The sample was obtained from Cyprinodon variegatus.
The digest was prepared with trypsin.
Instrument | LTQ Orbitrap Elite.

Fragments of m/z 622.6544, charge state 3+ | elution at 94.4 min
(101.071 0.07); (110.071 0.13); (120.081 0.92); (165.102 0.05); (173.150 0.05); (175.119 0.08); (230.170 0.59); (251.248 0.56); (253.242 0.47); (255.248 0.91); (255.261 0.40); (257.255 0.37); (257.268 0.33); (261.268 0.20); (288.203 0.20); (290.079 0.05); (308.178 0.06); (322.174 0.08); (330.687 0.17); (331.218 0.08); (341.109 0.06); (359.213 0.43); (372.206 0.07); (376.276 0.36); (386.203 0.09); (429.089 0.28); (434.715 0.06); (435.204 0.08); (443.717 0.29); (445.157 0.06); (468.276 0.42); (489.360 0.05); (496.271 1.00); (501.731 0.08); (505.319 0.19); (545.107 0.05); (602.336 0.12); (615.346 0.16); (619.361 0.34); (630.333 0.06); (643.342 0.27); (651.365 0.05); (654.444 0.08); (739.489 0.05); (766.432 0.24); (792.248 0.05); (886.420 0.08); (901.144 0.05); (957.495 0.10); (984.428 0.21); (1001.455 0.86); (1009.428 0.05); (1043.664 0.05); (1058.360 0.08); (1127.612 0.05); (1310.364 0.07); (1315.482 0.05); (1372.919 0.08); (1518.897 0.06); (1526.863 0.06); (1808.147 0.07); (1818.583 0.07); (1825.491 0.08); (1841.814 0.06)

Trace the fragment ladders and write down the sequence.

Neutral precursor mass: 1864.941 Da, from m/z 622.6544 at charge 3+.

Take water plus a proton (19.018) as the start and read the y series from the C-terminus:
y1 376.276: +357.258 = K(+229.16)
y2 505.319: +129.043 = E
y3 619.361: +114.042 = N
y4 766.432: +147.071 = F
How far from the last y ion to MH+? 1099.52 = a gap, not read here

From a start of one proton (1.007), the b ions read from the N-terminal end:
b1 359.213: +358.206 = E with the terminal +229.16
b2 496.271: +137.058 = H
b3 643.342: +147.071 = F
b5 886.420: +243.078 = tentatively D + Q, or E + N, order unknown
b6 1001.455: +115.035 = D

From b 1001.455, y 766.432 and the neutral mass: 99.07 = V

These steps get as far as (tmt)-EHF<gap 243.078>DVFNEK(tmt), leaving the gaps open.

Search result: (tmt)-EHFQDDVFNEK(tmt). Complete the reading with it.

243.078 Da is QD, whose residues add up to 243.086.
Its calculated mass is 1864.936 Da, and the precursor gives 1864.941.

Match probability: 99%
Peak annotations:
| m/z | ion |
|---|---|
| 101.071 | immonium Q |
| 110.071 | immonium H |
| 120.081 | immonium F |
| 230.170 | tag ion |
| 322.174 | b3^2+ |
| 331.218 | a1 |
| 359.213 | b1 |
| 376.276 | y1 |
| 386.203 | b4^2+ |
| 434.715 | b5-18^2+ |
| 435.204 | b5-17^2+ |
| 443.717 | b5^2+ |
| 468.276 | a2 |
| 496.271 | b2 |
| 505.319 | y2 |
| 602.336 | y3-17 |
| 615.346 | a3 |
| 619.361 | y3 |
| 643.342 | b3 |
| 766.432 | y4 |
| 886.420 | b5 |
| 984.428 | b6-17 |
| 1001.455 | b6 |